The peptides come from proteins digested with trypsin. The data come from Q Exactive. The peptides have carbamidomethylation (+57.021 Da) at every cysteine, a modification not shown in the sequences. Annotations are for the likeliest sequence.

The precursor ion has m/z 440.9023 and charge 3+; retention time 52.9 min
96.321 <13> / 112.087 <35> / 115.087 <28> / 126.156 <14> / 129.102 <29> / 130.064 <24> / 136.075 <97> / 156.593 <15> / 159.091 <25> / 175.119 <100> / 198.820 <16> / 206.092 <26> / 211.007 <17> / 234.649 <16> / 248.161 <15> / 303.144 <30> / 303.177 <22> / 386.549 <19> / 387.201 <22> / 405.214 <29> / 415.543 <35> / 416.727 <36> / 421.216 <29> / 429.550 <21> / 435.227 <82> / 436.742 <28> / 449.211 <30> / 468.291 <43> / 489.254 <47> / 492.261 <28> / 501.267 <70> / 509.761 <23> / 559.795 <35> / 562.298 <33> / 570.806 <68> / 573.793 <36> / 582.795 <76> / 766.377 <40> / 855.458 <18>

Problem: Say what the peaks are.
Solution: 112.09 (R-NH3 immonium); 136.08 (Y immonium); 159.09 (W immonium); 175.12 (y1); 303.14 (b2-NH3); 303.18 (y2); 386.55 (y8(3+)); 416.73 (b6(2+)); 421.22 (a3); 435.23 (prec-NH3(3+)); 436.74 (y6(2+)); 449.21 (b3); 489.25 (y3); 492.26 (y7-H2O(2+)); 501.27 (y7(2+)); 509.76 (b7(2+)); 562.30 (b4); 570.81 (y8-NH3(2+)); 573.79 (b8(2+)); 855.46 (y6-NH3)

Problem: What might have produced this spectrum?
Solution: YRELNRWQR (0.99)